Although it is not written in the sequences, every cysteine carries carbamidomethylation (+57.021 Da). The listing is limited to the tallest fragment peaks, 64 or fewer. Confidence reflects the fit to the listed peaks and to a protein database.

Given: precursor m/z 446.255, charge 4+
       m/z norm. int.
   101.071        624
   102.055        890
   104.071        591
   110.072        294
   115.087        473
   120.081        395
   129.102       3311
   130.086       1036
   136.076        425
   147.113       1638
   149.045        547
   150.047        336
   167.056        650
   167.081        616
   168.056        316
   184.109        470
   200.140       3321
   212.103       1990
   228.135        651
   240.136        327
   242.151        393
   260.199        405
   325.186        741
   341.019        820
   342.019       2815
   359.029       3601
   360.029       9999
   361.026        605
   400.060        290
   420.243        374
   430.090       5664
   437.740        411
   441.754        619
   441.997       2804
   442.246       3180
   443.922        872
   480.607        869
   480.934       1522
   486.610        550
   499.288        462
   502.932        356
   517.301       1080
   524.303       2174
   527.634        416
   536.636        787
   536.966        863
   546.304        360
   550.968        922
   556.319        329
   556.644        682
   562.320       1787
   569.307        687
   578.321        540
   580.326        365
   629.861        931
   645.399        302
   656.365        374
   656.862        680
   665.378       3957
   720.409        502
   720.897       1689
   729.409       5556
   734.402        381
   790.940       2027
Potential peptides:
1. PNIQAVRTQEKEQIK: confident
Formula: C76H132N24O25 | Intensity explained: 48% | Bonds covered: 10 of 14 | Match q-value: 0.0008 | Taxon: Homo sapiens | Order not shown by the fragments: R7-E10, E12-Q13
Ion assignments: 101.071 immonium Q | 102.055 immonium E | 129.102 y1-H2O | 130.086 y1-NH3 | 147.113 y1 | 184.109 a2 | 212.103 b2 | 260.199 y2 | 325.186 b3 | 420.243 y10 3+ | 441.754 precursor-H2O 4+ | 441.997 precursor-NH3 4+ | 442.246 precursor-NH3 4+ iso1 | 443.922 y11 3+ | 486.610 y12 3+ | 499.288 y4-H2O | 517.301 y4 | 524.303 y13 3+ | 562.320 y14 3+ | 569.307 b10 2+ | 580.326 y9 2+ | 629.861 y10 2+ | 645.399 y5 | 656.365 y11-H2O 2+ | 656.862 y11-NH3 2+ | 665.378 y11 2+ | 720.409 y12-H2O 2+ | 720.897 y12-NH3 2+ | 729.409 y12 2+

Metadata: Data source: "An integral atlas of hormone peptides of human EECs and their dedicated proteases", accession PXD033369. This sample is of Homo sapiens origin. Sample details: genotype: wild type. Digestion: none; peptides measured without protease treatment. Instrument | Orbitrap Exploris 480.